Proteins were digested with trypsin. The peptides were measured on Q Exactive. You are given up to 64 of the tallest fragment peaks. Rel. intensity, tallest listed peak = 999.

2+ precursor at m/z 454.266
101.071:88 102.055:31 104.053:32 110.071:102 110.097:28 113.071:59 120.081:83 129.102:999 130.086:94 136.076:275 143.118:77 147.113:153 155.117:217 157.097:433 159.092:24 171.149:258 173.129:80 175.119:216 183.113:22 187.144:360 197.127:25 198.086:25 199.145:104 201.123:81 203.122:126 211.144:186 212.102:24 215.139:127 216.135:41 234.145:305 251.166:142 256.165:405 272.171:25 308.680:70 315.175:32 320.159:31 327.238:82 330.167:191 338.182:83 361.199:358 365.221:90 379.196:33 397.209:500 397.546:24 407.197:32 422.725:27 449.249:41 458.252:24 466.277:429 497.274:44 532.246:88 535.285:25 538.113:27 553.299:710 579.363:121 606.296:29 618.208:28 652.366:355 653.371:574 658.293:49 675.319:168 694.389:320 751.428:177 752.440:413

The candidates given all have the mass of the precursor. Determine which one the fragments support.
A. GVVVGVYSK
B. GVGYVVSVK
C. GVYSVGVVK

Choice A, GVVVGVYSK. The matched b and y ions number 8 for A, 3 for B and 5 for C.

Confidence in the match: secure
Labelled peaks: 129.102 (a2); 553.299 (y5); 397.209 (y3); 157.097 (b2); 256.165 (b3); 652.366 (y6); 234.145 (y2); 136.076 (imm(Y)); 171.149 (internal-VV-28); 751.428 (y7); 147.113 (y1); 199.145 (internal-VV); 130.086 (y1-17); 216.135 (y2-18); 379.196 (y3-18); 320.159 (internal-GVY); 535.285 (y5-18)